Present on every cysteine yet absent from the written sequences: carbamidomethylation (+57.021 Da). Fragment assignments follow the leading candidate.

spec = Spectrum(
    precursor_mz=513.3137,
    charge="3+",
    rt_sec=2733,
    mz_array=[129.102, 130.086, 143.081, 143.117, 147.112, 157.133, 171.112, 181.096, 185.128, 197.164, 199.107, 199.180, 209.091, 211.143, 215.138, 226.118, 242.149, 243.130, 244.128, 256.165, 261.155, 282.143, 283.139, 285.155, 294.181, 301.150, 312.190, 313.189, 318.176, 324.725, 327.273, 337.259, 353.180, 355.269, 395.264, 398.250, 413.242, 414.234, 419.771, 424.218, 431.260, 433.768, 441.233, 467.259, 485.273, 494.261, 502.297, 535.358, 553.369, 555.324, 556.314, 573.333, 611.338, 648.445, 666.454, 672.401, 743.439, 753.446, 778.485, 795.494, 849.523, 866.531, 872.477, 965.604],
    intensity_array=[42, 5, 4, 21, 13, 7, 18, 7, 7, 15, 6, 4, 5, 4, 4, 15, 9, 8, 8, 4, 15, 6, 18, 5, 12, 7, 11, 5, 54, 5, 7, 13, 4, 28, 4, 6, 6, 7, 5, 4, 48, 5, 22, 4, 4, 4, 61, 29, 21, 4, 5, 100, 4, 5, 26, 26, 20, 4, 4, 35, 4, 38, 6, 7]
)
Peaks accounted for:
y1+ +K	147.11
y2+ +N	261.16
y3+ +G	318.18
y4+ +L	431.26
y5+ +A	502.30
y6+ +A	573.33
y7+ +V	672.40
y8+ +A	743.44
y9+ +E	872.48
b3+ +KIL	355.27
b5+ +PT	553.37
b6+ +L	666.45
b7+ +E	795.49
b7++	398.25
b8+ +A	866.53
b8++	433.77
b9+ +V	965.60
y1-H2O+	129.10
y1-NH3+	130.09
y2-NH3+	244.13
y3-NH3+	301.15
y4-NH3+	414.23
y5-NH3+	485.27
b3-H2O+	337.26
b5-H2O+	535.36
b6-H2O+	648.45
b6-H2O++	324.73
a3+	327.27
internal-AA	143.08
internal-AV-CO	143.12
internal-AL-CO	157.13
internal-AV	171.11
internal-PT-H2O	181.10
internal-AL	185.13
internal-PT	199.11
internal-LP	211.14
internal-TL	215.14
internal-AVA	242.15
internal-AAL	256.17
internal-LGN	285.16
internal-LPT-H2O	294.18
internal-LPT	312.19
internal-AVAA	313.19
internal-PTLE	441.23
internal-PTLEAV	611.34
Plausible peptides:
- KILPTLEAVAALGNK | very strong
Monoisotopic mass: 1536.9239 Da
Precursor mass error: -3.0 ppm
Matched intensity: 86%
Bond coverage: 11 of 14
Neutral mass: 1536.919 Da

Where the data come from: The sample comes from Homo sapiens. Method used for fragmentation: HCD.